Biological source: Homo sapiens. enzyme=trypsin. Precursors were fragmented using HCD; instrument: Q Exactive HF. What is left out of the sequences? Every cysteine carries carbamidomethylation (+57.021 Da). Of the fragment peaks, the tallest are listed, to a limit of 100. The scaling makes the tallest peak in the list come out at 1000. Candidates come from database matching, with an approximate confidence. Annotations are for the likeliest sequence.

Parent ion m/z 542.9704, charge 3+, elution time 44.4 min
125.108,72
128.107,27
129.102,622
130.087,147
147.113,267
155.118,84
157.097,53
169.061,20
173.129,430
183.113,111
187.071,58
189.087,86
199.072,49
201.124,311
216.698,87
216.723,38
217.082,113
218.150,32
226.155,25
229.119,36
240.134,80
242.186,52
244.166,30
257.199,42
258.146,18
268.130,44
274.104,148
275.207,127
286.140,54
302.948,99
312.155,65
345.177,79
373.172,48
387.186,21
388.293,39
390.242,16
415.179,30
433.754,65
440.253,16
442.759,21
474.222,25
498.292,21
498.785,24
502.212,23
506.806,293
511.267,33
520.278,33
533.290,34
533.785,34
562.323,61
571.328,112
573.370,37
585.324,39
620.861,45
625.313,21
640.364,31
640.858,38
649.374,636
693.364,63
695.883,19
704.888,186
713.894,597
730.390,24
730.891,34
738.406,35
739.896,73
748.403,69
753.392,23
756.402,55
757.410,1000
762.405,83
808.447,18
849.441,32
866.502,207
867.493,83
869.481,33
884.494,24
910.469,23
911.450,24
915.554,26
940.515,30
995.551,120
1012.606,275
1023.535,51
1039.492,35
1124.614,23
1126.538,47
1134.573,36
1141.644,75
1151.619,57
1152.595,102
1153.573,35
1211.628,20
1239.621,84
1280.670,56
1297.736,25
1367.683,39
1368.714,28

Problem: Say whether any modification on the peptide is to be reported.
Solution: No modifications to list.

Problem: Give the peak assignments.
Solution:
147.11: y1
275.21: y2
388.29: y3
573.37: y5
915.55: y7
1012.61: y8
506.81: y8 2+
1141.64: y9
571.33: y9 2+
620.86: y10 2+
1297.74: y11
649.37: y11 2+
713.89: y12 2+
757.41: y13 2+
201.12: b2
387.19: b4
1239.62: b11
129.10: y1-H2O
130.09: y1-NH3
257.20: y2-H2O
498.29: y8-NH3 2+
1124.61: y9-NH3
562.32: y9-H2O 2+
640.36: y11-H2O 2+
640.86: y11-NH3 2+
704.89: y12-H2O 2+
748.40: y13-H2O 2+
183.11: b2-H2O
312.16: b3-H2O
173.13: a2
157.10: int. GV
169.06: int. EG-H2O
187.07: int. EG
189.09: int. SE-CO
199.07: int. SE-H2O
217.08: int. SE
229.12: int. VE
242.19: int. LK
268.13: int. EGV-H2O
274.10: int. SEG
286.14: int. EGV
373.17: int. SEGV
415.18: int. EGVE
738.41: int. PWRGQL

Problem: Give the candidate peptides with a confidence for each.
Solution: LSEGVEPWRGQLKK
Confidence: near certain, 99%
Not ruled out: n/a

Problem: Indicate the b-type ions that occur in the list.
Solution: b2, b4 and b11.